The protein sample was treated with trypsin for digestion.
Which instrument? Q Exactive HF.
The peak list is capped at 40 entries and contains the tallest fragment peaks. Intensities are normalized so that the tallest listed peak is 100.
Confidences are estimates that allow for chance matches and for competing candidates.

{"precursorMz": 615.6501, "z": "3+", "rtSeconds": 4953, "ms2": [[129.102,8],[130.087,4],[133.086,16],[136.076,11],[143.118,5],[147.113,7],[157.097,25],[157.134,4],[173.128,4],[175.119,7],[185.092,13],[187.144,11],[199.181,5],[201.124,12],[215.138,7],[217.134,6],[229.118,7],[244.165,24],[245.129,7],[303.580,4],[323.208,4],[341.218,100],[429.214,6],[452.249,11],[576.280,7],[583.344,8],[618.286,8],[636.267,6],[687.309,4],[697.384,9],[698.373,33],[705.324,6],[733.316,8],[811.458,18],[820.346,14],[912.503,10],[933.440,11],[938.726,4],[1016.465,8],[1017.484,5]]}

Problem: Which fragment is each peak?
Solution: 147.113: y1 +K; 244.165: y2 +P; 341.218: y3 +P; 583.344: y5 +LQ[+0.9840]; 698.373: y6 +D; 811.458: y7 +L; 912.503: y8 +T; 185.092: b2 +SP; 429.214: b4 +PF; 576.280: b5 +F; 705.324: b6 +E; 820.346: b7 +D; 933.440: b8 +L; 129.102: y1-H2O; 130.087: y1-NH3; 323.208: y3-H2O; 452.249: y4-H2O; 687.309: b6-H2O; 1016.465: b9-H2O; 157.097: a2; 187.144: int(LT-CO); 201.124: int(DL-CO); 215.138: int(LT); 217.134: int(PF-CO); 229.118: int(DL); 245.129: int(PF); 636.267: int(PFFED); 733.316: int(PPFFED)

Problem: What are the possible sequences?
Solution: SPPFFEDLTLDLQ[+0.9840]PPK
Conf.: probable, 95%

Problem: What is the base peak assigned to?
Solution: The peak at m/z 341.218 belongs to y3, i.e. the last 3 residues (PPK), charge 1+.